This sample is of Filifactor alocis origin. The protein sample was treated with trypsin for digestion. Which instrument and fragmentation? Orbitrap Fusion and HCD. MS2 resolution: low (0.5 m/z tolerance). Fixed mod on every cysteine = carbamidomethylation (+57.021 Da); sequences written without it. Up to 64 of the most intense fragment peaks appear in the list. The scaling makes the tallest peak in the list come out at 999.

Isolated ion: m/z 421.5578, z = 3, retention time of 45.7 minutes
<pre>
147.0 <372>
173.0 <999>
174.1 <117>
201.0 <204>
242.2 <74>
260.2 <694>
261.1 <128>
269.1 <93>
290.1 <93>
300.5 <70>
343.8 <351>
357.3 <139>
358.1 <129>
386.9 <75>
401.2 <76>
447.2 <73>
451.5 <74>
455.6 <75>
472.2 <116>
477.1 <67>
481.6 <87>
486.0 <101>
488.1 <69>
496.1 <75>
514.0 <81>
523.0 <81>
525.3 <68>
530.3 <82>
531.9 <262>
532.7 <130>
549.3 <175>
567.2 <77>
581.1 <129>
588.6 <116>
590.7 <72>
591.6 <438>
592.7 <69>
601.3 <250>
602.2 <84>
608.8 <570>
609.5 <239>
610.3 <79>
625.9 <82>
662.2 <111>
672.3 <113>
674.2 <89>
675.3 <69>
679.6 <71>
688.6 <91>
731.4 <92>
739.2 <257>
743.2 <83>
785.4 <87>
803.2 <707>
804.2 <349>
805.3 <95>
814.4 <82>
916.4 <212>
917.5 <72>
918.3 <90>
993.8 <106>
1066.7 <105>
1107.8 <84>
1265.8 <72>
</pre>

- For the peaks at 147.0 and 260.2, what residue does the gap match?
  The separation is 113.2, consistent with leucine or isoleucine (L/I) at residue mass 113.1.

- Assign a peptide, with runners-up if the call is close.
  SLERDISSDLK
Estimated confidence: secure, 99%
Lower-ranked matches: nothing close

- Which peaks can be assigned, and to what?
  147.0 y1 | 260.2 y2 | 549.3 y5 | 662.2 y6 | 531.9 y9++ | 588.6 y10++ | 201.0 b2 | 601.3 b5 | 401.2 b7++ | 242.2 y2-H2O | 916.4 y8-NH3 | 523.0 y9-H2O++ | 173.0 a2 | 602.2 b5 isotope | 917.5 y8-NH3 isotope